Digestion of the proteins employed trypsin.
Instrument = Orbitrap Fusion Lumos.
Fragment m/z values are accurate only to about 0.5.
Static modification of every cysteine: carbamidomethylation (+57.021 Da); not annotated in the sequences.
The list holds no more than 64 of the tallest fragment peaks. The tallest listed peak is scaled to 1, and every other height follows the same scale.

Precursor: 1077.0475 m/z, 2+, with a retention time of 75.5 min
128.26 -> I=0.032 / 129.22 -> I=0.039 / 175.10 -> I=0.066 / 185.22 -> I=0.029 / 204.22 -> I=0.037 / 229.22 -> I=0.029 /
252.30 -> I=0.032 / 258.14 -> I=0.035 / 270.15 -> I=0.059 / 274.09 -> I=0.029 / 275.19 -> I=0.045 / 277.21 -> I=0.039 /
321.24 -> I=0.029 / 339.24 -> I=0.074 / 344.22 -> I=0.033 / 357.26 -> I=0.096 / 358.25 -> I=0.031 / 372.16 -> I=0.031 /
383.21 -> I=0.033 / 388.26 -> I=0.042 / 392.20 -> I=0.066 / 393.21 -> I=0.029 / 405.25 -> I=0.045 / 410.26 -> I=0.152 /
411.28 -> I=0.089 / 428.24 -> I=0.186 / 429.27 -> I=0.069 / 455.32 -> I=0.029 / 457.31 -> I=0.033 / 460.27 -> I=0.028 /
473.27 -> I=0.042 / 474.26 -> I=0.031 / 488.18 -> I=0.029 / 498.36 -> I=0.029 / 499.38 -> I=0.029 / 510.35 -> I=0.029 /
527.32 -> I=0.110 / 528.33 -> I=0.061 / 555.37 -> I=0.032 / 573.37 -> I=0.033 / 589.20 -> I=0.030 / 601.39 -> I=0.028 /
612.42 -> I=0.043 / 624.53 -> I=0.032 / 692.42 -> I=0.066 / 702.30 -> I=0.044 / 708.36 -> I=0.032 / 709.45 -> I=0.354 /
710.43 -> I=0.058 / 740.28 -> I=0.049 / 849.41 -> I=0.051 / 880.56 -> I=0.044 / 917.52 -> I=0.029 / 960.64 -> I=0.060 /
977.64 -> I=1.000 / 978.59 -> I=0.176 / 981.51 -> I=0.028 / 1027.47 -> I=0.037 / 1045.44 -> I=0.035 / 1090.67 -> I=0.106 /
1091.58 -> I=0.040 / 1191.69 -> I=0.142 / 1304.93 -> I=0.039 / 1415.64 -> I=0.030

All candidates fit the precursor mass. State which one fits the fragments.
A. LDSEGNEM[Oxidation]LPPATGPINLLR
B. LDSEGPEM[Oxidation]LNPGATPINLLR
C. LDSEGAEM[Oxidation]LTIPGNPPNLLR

Option: C; peptide: LDSEGAEM[Oxidation]LTIPGNPPNLLR. Looking at matched b and y ions, we get 2 for A, 2 for B and 12 for C.

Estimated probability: 0.99
Labelled peaks:
- 175.10: y1
- 229.22: b2
- 270.15: y2-H2O
- 383.21: y3-H2O
- 428.24: b4-NH3
- 429.27: b4-NH3 isotope
- 498.36: y4-NH3
- 555.37: b6-H2O
- 573.37: b6
- 612.42: y5
- 692.42: y6-NH3
- 702.30: b7
- 709.45: y6
- 710.43: y6 isotope
- 849.41: b8
- 880.56: y8
- 960.64: y9-NH3
- 977.64: y9
- 978.59: y9 isotope
- 1045.44: b10-H2O
- 1090.67: y10
- 1091.58: y10 isotope
- 1191.69: y11
- 1304.93: y12